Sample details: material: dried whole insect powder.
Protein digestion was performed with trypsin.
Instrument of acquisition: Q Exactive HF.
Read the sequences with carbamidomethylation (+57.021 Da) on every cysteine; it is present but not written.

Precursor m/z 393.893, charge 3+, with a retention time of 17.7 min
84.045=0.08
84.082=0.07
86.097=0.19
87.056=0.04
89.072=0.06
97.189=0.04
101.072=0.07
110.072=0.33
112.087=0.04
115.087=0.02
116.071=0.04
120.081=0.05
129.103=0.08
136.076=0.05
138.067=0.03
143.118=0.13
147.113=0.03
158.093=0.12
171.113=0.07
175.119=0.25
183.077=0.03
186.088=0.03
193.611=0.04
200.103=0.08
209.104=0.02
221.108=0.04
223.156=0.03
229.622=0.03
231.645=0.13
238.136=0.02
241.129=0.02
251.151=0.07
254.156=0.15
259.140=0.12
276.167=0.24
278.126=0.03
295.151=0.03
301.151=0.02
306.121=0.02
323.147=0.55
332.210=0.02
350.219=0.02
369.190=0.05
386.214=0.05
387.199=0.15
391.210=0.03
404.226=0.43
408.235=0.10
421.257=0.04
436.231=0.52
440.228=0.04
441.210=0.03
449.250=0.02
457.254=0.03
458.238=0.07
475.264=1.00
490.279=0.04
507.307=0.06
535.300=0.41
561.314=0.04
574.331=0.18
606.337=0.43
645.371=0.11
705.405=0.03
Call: no confident match
Measured neutral mass: 1178.657 Da